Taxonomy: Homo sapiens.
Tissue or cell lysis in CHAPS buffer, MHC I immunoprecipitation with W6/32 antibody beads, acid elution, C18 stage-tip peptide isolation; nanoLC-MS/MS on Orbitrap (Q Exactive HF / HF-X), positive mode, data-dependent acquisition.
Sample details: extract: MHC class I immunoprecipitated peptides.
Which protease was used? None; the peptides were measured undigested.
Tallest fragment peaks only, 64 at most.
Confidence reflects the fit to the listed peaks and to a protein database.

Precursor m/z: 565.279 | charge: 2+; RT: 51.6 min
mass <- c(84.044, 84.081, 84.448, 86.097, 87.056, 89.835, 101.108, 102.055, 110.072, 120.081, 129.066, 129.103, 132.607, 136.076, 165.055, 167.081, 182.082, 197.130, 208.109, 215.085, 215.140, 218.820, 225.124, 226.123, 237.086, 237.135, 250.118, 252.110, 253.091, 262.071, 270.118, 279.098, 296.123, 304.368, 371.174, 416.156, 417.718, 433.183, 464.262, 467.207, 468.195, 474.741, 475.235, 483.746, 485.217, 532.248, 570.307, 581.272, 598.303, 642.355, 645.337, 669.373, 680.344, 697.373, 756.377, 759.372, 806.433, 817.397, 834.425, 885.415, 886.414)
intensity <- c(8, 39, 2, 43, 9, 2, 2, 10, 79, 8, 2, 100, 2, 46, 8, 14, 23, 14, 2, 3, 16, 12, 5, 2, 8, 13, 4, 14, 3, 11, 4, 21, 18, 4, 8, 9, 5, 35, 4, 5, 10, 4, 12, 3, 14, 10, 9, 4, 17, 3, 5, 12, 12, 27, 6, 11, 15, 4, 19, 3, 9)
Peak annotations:
182.08	y1
296.12	y2
433.18	y3
532.25	y4
645.34	y5
759.37	y6
371.17	b3
485.22	b4
598.30	b5
697.37	b6
834.43	b7
417.72	b7^2
474.74	b8^2
279.10	y2-NH3
416.16	y3-NH3
467.21	b4-H2O
468.20	b4-NH3
581.27	b5-NH3
680.34	b6-NH3
817.40	b7-NH3
84.04	a1
215.09	a2
570.31	a5
669.37	a6
806.43	a7
237.14	int VH
252.11	int HN
464.26	int NIVH
84.08	imm. K-NH3
86.10	imm. L/I
87.06	imm. N
101.11	imm. K
110.07	imm. H
136.08	imm. Y
Possible identities: {"(pyro)-QMKNIVHNY": "near certain, 99%"}
Mods: cyclisation to pyroglutamate on the N-terminus; Calculated mass: 1128.5386 Da; Intensity explained: 67%; Protein match: Epsin-1 (EPN1, Q9Y6I3); Position in protein: 9-17; Species: Homo sapiens; Measured neutral mass: 1128.543 Da